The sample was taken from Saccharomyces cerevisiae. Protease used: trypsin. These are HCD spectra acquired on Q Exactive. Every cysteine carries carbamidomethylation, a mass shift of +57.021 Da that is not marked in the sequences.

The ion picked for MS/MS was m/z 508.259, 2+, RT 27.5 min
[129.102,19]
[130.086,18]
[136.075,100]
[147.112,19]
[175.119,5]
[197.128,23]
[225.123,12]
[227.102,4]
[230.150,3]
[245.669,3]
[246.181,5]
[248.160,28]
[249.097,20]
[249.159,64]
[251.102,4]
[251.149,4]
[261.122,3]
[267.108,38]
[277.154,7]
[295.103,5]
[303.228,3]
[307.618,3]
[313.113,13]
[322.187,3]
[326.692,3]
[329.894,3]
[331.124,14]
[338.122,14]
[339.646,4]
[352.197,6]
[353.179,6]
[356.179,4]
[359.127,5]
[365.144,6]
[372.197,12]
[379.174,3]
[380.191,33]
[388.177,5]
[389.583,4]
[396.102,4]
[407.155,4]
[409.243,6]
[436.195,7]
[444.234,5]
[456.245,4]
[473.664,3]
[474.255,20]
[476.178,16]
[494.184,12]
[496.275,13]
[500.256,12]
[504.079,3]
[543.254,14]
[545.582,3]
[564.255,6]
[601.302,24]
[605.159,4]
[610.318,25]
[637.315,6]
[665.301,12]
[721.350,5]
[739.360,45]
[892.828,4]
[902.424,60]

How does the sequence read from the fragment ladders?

Precursor (2+) at m/z 508.259: neutral mass 1014.503 Da.

From a start of water plus a proton (19.018), the y ions read from the C-terminal end:
y1 147.112: +128.094 = K
y2 246.181: +99.069 = V
y3 409.243: +163.062 = Y
y4 496.275: +87.032 = S
y5 610.318: +114.043 = N
y6 739.360: +129.042 = E
y7 902.424: +163.064 = Y
Last y -> MH+ (whole peptide): 113.09 = L/I

The peptide that matches is IYENSYVK, with a calculated mass of 1014.502 Da. These steps cannot tell L from I.

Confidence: 0.99
Assignments:
* 129.102 = y1-H2O
* 130.086 = y1-NH3
* 136.075 = Y immonium
* 147.112 = y1
* 246.181 = y2
* 249.159 = a2
* 251.102 = internal SY
* 277.154 = b2
* 313.113 = internal ENS-H2O
* 331.124 = internal ENS
* 365.144 = internal NSY
* 407.155 = internal YEN
* 409.243 = y3
* 494.184 = internal YENS
* 496.275 = y4
* 610.318 = y5
* 721.350 = y6-H2O
* 739.360 = y6
* 902.424 = y7